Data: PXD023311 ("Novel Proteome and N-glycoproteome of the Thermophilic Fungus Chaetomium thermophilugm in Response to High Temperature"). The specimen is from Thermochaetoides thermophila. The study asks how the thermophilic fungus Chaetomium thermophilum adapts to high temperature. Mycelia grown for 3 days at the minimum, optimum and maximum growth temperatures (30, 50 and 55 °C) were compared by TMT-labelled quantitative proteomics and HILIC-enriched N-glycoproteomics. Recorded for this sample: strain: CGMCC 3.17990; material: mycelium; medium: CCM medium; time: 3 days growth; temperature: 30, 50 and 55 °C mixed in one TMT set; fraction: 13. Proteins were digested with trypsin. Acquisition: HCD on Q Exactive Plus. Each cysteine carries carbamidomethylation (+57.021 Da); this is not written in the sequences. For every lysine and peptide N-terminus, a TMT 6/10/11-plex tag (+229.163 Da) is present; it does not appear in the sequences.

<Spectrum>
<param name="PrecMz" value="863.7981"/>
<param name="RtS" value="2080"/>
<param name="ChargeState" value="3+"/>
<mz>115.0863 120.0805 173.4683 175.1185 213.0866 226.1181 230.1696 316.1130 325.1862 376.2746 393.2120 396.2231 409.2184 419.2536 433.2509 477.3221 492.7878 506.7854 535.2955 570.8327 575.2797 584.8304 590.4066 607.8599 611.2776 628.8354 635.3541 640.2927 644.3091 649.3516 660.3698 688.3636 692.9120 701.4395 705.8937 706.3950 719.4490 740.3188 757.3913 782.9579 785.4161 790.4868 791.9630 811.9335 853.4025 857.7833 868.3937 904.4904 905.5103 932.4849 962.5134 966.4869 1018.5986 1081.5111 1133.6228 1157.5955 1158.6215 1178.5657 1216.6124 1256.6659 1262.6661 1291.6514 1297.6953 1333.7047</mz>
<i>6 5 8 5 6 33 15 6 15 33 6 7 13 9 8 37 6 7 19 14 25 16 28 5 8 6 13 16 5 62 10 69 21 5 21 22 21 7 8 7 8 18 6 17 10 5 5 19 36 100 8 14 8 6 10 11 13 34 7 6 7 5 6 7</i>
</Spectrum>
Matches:
* NACLPFPQVAEDIDAELTK (confidence 0.90)
Chemical formula: C109[13C]8H187N25[15N]2O36S; Monoisotopic mass: 2588.3562 Da; Mass error: +6.3 ppm; Share of listed intensity explained: 56%; Bonds covered: 15 of 18; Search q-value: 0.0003; Protein match: Uncharacterized protein (CTHT_0062650, G0SE67); Position in protein: 336-354; Species: Chaetomium thermophilum; Measured neutral mass: 2588.372 Da; Order taken from the database: N1-C3, P7-Q8
Ion assignments:
* 120.0805 = imm F
* 226.1181 = int. PQ
* 230.1696 = tag ion
* 316.1130 = int. AED
* 325.1862 = int. PQV
* 376.2746 = y1
* 396.2231 = int. PQVA
* 477.3221 = y2
* 575.2797 = b3
* 590.4066 = y3
* 640.2927 = int. PQVAED
* 660.3698 = a4
* 688.3636 = b4
* 701.4395 = y4-H2O
* 719.4490 = y4
* 785.4161 = b5
* 790.4868 = y5
* 857.7833 = prec-H2O+++
* 904.4904 = a6
* 905.5103 = y6
* 932.4849 = b6
* 1018.5986 = y7
* 1133.6228 = y8
* 1157.5955 = b8
* 1256.6659 = b9
* 1262.6661 = y9
* 1333.7047 = y10